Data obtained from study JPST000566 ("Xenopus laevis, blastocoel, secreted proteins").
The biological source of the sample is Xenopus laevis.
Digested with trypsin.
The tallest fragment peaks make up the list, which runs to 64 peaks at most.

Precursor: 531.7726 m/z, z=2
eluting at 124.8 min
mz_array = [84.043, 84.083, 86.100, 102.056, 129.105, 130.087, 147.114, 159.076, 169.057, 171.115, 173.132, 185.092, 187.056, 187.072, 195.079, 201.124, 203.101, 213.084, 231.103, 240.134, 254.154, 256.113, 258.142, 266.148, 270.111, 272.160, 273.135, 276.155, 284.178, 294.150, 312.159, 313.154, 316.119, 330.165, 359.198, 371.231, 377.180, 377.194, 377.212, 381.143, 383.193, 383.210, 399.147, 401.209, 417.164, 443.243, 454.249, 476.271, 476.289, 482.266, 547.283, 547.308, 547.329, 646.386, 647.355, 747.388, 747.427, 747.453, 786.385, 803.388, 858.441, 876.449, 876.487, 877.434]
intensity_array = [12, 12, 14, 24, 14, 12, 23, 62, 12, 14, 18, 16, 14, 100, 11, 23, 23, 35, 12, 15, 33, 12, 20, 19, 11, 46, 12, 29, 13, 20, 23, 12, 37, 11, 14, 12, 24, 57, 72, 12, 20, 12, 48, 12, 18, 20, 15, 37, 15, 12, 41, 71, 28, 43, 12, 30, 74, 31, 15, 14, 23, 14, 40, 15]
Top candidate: DAETVAVTEK
Reliability: 0.99
Calculated mass: 1061.5241 Da
Mass error: +6.2 ppm
Intensity explained: 63%
Cleavages seen: 8 of 9
Order not shown by the fragments: D1-A2
Peak annotations: b2 at 187.072 | y7 at 747.427 | y5 at 547.308 | a2 at 159.076 | y3 at 377.194 | b4-18 at 399.147 | TVA internal at 272.160 | y6 at 646.386 | b3 at 316.119 | y4 at 476.271 | ET-18 internal at 213.084 | TVA-18 internal at 254.154 | y2 at 276.155 | imm E at 102.056 | ET-28 internal at 203.101 | ETV-18 internal at 312.159 | TV internal at 201.124 | y8-18 at 858.441 | y1 at 147.114 | y2-18 at 258.142 | TV-28 internal at 173.132 | b4 at 417.164 | y1-18 at 129.105 | y8 at 876.449 | VA internal at 171.115 | y3-18 at 359.198 | TVAV internal at 371.231 | y1-17 at 130.087 | AETV internal at 401.209 | imm E-18 at 84.043 | b2-18 at 169.057 | ET internal at 231.103 | imm K-17 at 84.083 | ETV internal at 330.165